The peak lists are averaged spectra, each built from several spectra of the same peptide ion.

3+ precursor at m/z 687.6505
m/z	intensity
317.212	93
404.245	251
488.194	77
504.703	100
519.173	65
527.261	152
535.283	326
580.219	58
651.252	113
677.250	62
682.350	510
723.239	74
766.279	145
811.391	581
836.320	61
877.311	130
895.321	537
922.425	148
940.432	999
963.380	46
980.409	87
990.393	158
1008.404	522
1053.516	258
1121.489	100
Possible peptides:
1. ATGEEYDELIEEFMSAVK, probability 0.99
Formula: C90H137N19O34S; Intensity explained: 92%; From protein: NADP-dependent malic enzyme, chloroplastic (MOD1, P16243); Location: 298-315; Protein's organism: Zea mays; Order taken from the database: A1-E5, A16-K18
Ion assignments:
| m/z | ion |
|---|---|
| 940.432 | y8 |
| 811.391 | y7 |
| 895.321 | b8 |
| 1008.404 | b9 |
| 682.350 | y6 |
| 535.283 | y5 |
| 1053.516 | y9 |
| 404.245 | y4 |
| 990.393 | b9-H2O |
| 527.261 | y9(2+) |
| 922.425 | y8-H2O |
| 766.279 | b7 |
| 877.311 | b8-H2O |
| 651.252 | b6 |
| 1121.489 | b10 |
| 317.212 | y3 |
| 980.409 | a9 |
| 488.194 | b5 |

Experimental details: organism=Zea mays. Fragmentation = CID.